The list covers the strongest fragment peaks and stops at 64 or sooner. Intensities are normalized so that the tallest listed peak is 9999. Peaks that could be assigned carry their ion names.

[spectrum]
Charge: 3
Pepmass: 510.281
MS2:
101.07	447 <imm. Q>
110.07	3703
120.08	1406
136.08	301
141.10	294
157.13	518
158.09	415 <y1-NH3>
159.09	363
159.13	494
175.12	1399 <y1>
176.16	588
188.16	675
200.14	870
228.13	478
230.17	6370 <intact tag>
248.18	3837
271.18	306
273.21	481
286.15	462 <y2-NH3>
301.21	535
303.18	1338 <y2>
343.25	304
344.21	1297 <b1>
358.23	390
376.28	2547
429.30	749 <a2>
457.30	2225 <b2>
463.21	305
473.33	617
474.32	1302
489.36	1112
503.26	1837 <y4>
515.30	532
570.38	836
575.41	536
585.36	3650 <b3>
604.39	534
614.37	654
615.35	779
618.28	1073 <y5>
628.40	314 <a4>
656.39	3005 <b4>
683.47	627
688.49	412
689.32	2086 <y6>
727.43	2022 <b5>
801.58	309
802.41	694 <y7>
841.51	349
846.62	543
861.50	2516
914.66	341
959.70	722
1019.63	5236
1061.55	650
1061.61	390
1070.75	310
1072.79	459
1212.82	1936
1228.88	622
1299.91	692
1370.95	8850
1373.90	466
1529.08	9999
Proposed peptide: [+229.1629]-NLQAAIADAEQR, almost certain, 99%
Molecular formula: C61[13C]4H110N19[15N]O22
Calculated monoisotopic mass: 1527.8208 Da
Intensity explained: 33%
Cleavages seen: 10 of 11
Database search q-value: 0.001
Neutral mass: 1527.821 Da
Termini: one end was not made by the enzyme

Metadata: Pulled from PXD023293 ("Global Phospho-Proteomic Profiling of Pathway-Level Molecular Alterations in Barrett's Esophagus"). Organism(s): Homo sapiens. Experimental condition: material: esophageal biopsy; multiplexed: Barrett's esophagus, paired adjacent normal and non-Barrett's control biopsies. Protease used: trypsin. Data acquired on Q Exactive HF-X. Where isotope peaks gave a fragment's charge, it was converted to its singly charged m/z.